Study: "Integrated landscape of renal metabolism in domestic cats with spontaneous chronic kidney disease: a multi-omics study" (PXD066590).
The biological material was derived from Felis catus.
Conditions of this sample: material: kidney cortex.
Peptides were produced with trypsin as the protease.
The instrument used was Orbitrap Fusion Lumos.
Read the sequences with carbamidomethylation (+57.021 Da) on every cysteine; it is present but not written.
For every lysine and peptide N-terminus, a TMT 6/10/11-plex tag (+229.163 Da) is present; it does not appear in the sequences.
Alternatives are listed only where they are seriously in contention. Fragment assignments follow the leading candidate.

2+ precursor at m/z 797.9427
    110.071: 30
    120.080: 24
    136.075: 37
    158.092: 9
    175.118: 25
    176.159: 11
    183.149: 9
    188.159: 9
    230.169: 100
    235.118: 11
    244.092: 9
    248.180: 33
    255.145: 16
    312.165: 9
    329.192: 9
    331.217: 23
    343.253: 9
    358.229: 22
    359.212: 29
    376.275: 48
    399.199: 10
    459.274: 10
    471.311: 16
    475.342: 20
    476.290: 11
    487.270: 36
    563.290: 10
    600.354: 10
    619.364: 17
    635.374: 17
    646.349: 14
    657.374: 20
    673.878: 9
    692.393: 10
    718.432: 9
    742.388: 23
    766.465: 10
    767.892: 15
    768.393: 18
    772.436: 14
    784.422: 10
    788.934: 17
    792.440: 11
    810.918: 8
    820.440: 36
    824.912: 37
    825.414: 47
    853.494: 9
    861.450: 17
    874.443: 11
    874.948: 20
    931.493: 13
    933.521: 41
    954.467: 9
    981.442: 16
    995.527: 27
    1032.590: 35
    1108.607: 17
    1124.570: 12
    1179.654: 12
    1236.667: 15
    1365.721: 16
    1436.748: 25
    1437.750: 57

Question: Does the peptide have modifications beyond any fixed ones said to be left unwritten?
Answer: No, nothing to report.

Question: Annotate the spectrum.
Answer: 120.080 -> imm. F, 136.075 -> imm. Y, 158.092 -> y1-NH3, 175.118 -> y1, 230.169 -> intact tag, 255.145 -> y2-NH3, 312.165 -> y3-NH3, 329.192 -> y3, 331.217 -> a1, 359.212 -> b1, 399.199 -> y4-NH3, 459.274 -> a2, 487.270 -> b2, 563.290 -> y5, 600.354 -> b3, 657.374 -> b4, 788.934 -> parent-H2O^2, 792.440 -> a5, 820.440 -> b5, 933.521 -> b6, 995.527 -> y9, 1032.590 -> b7, 1108.607 -> y10, 1179.654 -> b8, 1236.667 -> y11

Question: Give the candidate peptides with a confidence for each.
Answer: EQLGYIVFSGPR
Match probability: 99%
Lower-ranked matches: none

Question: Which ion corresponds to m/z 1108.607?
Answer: m/z 1108.607 = y10; the last 10 residues (LGYIVFSGPR), charge 1+.

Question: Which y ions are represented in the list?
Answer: y1, y3, y5, y9, y10 and y11.

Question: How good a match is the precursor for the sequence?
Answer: Calculation gives m/z 797.9432, hence an error of -0.6 ppm.

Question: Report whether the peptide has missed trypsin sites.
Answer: No, none.